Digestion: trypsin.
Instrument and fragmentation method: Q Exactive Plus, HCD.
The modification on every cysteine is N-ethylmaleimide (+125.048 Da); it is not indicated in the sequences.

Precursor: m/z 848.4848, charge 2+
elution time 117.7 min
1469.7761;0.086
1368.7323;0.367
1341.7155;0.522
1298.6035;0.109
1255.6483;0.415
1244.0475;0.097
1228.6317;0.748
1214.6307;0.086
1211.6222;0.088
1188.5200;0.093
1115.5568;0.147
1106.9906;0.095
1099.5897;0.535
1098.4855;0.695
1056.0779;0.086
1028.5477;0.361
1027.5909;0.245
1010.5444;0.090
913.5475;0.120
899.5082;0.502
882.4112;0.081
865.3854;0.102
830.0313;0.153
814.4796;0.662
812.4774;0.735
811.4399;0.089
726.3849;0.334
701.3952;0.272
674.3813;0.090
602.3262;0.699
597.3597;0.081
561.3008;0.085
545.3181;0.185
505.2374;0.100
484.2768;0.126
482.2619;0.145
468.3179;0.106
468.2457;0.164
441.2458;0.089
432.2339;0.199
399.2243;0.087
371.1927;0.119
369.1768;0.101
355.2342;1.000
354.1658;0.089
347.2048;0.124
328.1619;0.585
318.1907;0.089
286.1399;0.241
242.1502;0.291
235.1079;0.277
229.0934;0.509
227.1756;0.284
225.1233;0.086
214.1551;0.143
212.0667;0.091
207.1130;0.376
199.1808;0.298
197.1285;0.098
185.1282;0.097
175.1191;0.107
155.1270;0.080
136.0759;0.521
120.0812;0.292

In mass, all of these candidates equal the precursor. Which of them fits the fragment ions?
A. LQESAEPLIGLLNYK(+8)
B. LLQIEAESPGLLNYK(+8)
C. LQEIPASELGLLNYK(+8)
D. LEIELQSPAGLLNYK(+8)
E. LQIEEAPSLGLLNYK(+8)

Candidate B. Match counts for b and y ions: 6 for A, 15 for B, 7 for C, 4 for D and 8 for E.

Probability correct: 0.90
What each peak is:
136.08,immonium Y
155.13,y1
199.18,a2
214.16,LQ-CO internal
227.18,b2
242.15,LQ internal
318.19,y2
355.23,b3
371.19,QIE internal
432.23,y3
468.32,b4
484.28,LQIE internal
545.32,y4
597.36,b5
726.38,y13-H2O++
812.48,y7
899.51,y8
1010.54,y9-H2O
1028.55,y9
1099.59,y10
1228.63,y11
1341.72,y12
1469.78,y13